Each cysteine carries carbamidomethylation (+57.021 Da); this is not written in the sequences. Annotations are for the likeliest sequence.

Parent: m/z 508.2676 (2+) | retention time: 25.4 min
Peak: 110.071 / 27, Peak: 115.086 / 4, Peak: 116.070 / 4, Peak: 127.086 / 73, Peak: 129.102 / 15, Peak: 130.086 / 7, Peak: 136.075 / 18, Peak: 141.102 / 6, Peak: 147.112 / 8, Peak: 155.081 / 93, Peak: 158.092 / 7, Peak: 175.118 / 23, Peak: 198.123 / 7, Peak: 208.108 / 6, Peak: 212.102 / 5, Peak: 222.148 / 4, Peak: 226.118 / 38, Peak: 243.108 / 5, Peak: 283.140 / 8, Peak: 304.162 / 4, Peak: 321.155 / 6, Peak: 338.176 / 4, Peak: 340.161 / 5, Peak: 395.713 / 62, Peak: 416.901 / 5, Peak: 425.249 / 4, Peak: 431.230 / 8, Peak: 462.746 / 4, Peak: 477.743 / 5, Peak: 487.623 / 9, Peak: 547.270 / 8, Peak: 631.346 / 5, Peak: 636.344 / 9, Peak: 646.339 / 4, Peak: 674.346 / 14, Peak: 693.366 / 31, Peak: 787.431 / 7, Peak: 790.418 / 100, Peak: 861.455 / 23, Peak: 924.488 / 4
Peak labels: 175.12 -> y1; 636.34 -> y5; 693.37 -> y6; 790.42 -> y7; 395.71 -> y7^2+; 861.46 -> y8; 431.23 -> y8^2+; 155.08 -> b2; 226.12 -> b3; 158.09 -> y1-NH3; 321.16 -> y2-NH3; 208.11 -> b3-H2O; 127.09 -> a2; 198.12 -> a3; 243.11 -> int(GQG); 283.14 -> int(PGQ); 340.16 -> int(PGQG); 136.08 -> imm. Y
Match: GPAPGQGLYR (99%)
Mass error: -4.0 ppm | Intensity explained: 77% | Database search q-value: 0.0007 | Species: Homo sapiens

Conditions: The analysed material came from Homo sapiens. Sample conditions: strain: Expi293F; material: purified recombinant PBAF complex bound to acetylated nucleosome; treatment: DSS cross-linking with ADP-BeF3. Proteins were digested with trypsin. MS/MS on Q Exactive, fragmentation by HCD.